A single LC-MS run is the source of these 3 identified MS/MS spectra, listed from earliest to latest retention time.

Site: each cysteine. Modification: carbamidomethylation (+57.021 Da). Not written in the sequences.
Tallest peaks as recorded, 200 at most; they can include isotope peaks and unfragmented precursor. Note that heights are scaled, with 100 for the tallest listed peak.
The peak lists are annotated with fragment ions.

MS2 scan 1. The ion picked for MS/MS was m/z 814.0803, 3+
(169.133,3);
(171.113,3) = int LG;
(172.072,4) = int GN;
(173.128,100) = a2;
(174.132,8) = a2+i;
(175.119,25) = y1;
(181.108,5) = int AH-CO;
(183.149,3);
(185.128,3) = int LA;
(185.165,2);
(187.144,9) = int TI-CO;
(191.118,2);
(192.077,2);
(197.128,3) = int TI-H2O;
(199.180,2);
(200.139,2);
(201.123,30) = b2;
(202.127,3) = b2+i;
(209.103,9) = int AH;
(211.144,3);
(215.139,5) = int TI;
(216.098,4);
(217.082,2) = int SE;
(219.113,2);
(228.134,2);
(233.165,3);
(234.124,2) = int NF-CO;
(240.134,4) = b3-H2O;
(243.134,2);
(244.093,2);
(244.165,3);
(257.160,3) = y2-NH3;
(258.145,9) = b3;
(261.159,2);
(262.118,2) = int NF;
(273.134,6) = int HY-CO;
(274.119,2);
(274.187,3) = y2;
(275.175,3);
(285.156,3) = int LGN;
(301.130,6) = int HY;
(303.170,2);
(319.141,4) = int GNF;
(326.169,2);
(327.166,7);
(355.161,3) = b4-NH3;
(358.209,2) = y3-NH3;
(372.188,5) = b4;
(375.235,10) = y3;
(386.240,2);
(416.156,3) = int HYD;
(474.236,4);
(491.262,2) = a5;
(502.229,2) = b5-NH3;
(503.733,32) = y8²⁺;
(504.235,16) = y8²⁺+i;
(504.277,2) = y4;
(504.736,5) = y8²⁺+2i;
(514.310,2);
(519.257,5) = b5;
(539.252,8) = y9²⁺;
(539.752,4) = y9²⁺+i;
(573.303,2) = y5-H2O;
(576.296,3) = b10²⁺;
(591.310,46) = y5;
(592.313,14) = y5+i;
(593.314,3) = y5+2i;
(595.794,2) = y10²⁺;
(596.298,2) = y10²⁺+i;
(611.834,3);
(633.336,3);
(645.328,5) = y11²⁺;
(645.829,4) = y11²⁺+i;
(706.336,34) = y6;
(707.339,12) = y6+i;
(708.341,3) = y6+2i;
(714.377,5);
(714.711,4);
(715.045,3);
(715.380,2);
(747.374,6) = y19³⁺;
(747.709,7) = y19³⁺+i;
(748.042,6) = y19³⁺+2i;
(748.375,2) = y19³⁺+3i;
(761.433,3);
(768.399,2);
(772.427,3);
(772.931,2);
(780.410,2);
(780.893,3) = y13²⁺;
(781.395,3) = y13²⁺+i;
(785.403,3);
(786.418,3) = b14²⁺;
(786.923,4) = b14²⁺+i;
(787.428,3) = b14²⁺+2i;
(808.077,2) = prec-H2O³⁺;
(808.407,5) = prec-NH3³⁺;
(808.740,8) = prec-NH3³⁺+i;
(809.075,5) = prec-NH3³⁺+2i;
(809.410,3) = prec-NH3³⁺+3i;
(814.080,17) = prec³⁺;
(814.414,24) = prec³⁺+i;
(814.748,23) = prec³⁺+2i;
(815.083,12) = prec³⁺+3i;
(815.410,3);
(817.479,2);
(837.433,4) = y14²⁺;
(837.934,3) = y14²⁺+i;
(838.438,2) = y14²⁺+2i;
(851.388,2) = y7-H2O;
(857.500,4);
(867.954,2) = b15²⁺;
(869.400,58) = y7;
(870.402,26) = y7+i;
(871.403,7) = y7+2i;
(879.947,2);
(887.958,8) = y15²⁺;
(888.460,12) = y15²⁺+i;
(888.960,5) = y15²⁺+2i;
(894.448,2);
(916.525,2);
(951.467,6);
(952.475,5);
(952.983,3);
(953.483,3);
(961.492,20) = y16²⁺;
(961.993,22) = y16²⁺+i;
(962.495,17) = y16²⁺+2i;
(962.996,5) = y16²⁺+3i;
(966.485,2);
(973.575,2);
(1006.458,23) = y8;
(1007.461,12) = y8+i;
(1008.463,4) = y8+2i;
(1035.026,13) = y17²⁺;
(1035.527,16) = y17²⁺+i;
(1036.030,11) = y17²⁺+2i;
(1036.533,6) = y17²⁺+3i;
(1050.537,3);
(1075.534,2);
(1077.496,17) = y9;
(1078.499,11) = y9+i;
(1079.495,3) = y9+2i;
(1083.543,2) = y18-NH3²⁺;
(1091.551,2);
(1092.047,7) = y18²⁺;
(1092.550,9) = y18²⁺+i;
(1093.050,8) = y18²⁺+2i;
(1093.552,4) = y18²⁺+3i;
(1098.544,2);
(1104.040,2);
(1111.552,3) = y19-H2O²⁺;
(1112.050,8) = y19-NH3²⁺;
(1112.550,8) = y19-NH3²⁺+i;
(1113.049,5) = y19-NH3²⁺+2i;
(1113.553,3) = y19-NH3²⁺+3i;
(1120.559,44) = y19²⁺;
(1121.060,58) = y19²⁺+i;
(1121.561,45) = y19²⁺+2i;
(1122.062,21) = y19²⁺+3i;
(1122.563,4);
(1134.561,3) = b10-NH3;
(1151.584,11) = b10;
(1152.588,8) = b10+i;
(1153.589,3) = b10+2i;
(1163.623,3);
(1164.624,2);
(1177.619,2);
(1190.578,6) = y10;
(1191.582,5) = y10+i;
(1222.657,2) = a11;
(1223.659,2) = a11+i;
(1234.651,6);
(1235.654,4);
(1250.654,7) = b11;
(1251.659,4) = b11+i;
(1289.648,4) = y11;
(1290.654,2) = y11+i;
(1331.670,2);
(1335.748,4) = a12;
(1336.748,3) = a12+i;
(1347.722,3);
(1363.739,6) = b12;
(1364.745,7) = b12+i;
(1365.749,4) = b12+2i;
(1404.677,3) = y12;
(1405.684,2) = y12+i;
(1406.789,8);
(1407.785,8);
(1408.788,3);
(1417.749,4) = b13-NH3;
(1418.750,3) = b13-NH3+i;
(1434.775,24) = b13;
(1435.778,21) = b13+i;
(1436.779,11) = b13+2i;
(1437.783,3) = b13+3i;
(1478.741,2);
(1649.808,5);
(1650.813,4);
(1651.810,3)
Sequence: SLGNFFTIRDVLAHYDSETVR [99%]
Monoisotopic mass: 2439.2183 Da

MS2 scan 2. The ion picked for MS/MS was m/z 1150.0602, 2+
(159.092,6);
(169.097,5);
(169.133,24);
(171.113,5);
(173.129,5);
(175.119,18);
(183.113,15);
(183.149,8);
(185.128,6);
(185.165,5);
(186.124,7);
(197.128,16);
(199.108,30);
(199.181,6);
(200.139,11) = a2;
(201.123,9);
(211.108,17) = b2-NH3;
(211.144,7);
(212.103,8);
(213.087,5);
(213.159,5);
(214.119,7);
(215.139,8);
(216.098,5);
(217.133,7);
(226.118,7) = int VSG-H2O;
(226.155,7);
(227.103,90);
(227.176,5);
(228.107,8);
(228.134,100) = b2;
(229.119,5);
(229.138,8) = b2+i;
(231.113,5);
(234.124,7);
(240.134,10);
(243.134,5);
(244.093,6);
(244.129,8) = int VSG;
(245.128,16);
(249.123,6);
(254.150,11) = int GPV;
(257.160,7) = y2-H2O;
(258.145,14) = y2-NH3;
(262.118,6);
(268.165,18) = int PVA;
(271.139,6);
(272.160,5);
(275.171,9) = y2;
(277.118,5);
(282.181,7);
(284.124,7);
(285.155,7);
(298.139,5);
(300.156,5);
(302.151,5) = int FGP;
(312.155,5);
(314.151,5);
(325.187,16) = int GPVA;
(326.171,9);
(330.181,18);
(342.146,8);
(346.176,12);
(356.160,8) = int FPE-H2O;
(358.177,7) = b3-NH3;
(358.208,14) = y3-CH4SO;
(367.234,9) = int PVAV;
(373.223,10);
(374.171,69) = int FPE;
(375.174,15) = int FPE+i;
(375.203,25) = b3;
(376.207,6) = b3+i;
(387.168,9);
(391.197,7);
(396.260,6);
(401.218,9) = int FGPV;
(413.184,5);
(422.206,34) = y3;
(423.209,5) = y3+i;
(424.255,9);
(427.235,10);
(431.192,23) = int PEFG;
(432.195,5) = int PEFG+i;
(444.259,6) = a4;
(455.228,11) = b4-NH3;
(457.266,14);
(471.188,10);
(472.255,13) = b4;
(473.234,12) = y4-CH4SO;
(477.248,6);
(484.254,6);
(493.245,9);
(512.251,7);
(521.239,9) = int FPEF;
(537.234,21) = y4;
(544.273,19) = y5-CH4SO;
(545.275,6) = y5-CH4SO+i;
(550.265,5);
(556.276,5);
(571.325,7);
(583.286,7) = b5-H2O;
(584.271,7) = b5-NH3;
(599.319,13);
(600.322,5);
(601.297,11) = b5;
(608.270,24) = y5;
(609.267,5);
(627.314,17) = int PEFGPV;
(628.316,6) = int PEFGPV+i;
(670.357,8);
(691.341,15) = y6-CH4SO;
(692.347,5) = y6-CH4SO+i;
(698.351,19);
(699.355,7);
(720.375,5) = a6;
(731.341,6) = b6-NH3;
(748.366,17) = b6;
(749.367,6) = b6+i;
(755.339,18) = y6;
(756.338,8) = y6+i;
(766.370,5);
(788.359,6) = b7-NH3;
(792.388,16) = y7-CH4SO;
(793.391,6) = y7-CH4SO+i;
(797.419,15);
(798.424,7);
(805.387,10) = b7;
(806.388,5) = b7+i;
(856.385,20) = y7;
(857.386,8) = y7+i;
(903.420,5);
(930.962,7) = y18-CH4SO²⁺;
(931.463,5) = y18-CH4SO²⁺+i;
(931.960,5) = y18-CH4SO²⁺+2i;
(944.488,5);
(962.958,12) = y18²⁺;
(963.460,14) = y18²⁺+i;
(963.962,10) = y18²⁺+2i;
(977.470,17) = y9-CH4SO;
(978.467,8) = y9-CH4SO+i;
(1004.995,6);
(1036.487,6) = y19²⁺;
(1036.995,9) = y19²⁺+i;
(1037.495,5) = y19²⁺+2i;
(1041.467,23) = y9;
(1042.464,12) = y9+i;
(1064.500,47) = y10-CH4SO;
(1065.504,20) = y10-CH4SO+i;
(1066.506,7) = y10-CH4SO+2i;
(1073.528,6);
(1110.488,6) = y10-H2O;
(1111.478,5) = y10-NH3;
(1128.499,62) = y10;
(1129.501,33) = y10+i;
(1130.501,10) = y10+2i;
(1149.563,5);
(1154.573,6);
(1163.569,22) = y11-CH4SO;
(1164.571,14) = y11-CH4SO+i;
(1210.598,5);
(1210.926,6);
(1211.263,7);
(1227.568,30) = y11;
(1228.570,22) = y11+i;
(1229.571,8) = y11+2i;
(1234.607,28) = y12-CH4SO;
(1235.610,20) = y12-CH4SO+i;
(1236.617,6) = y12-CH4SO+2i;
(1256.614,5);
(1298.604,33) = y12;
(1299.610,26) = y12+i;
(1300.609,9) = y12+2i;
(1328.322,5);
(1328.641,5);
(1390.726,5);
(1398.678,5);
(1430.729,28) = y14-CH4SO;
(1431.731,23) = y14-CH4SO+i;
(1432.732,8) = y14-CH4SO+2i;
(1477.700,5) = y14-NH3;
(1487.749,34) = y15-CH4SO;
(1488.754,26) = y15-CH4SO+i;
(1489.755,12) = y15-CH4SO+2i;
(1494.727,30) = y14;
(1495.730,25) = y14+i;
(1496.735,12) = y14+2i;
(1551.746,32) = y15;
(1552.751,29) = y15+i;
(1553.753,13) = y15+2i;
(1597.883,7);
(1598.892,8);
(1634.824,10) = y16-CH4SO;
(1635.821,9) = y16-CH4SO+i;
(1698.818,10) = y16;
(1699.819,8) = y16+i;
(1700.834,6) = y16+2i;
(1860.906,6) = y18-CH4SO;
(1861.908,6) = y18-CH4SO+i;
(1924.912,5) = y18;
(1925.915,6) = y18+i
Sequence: LNFPEFGPVAVSGQTFADM(+15.99)QK [99%]
Monoisotopic mass: 2298.0991 Da

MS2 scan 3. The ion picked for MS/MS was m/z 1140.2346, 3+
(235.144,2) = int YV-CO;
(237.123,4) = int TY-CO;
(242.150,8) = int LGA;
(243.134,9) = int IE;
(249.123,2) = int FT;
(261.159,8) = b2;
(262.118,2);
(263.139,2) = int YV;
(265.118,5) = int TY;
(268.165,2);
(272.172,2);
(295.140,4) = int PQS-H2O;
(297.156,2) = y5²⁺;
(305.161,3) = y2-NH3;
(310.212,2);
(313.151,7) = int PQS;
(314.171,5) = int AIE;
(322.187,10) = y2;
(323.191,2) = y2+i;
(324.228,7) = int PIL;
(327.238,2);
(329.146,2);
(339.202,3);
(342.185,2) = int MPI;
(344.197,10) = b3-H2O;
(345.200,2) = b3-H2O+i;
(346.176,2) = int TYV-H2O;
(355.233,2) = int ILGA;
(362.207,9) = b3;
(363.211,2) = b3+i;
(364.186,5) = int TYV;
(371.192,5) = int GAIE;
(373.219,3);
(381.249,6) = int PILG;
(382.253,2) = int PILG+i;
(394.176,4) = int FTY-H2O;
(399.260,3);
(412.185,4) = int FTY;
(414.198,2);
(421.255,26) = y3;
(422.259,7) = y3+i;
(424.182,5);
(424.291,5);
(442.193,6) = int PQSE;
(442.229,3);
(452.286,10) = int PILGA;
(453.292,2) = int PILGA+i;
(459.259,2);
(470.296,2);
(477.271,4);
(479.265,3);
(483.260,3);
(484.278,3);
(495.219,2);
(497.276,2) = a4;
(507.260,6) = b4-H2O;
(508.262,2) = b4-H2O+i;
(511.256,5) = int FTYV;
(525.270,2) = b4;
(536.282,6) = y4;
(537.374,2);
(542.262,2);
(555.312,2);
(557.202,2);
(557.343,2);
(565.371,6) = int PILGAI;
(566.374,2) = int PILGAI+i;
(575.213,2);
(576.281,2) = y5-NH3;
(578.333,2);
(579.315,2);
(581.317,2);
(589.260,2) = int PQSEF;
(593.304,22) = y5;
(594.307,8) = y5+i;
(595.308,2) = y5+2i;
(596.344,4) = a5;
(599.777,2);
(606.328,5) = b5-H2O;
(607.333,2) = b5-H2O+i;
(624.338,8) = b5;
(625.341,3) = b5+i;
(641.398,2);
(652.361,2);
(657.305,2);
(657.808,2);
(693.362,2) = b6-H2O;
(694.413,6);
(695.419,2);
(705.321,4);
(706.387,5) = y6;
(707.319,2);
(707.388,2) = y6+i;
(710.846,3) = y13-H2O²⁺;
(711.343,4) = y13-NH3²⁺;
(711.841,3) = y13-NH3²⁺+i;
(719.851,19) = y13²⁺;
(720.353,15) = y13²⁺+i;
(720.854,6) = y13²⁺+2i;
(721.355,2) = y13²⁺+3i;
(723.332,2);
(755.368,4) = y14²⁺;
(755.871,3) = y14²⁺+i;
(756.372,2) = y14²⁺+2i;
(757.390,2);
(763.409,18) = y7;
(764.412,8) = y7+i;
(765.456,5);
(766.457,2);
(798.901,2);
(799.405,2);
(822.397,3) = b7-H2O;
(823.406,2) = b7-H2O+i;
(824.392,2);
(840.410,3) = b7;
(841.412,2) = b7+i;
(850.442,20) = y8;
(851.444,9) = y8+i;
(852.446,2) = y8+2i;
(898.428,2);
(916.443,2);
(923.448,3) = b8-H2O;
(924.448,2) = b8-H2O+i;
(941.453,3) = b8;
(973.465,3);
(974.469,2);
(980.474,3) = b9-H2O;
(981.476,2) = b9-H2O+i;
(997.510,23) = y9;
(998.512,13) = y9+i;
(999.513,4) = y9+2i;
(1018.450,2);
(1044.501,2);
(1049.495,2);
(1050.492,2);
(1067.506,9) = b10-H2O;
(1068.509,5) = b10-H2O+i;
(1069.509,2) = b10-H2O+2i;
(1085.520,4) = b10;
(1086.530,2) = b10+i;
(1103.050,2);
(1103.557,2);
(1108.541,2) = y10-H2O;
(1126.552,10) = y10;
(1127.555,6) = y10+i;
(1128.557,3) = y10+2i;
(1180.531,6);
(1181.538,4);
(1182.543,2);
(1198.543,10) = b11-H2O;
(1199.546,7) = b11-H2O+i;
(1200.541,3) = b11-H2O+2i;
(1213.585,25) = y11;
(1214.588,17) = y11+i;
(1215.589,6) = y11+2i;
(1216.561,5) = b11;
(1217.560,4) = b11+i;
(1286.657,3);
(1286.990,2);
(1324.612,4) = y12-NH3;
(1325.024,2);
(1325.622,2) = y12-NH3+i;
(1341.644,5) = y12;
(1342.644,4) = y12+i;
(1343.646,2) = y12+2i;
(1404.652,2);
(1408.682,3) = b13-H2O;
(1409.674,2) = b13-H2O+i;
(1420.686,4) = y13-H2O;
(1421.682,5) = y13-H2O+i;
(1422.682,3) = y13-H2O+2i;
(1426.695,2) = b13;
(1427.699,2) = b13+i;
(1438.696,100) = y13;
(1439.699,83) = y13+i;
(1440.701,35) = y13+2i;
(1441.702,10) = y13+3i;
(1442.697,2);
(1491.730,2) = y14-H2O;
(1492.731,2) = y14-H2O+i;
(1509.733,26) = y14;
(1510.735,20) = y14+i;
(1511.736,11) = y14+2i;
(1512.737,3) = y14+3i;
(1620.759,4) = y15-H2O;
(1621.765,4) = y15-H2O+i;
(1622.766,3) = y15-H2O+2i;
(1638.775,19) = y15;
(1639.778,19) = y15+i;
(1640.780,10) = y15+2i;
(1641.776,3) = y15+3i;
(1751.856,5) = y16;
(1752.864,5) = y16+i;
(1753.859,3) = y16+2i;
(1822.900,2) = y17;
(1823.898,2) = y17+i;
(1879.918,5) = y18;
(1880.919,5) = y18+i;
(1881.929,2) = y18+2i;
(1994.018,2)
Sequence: LFTYVSETGSMPILGAIEAPQSEFSGLGDVFR [99%]
Monoisotopic mass: 3417.6803 Da

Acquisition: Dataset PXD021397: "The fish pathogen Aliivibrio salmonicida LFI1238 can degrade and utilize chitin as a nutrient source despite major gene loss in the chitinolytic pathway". Derived from Aliivibrio salmonicida LFI1238. Proteins were subjected to digestion with trypsin. Instrument and fragmentation method: Q Exactive, HCD.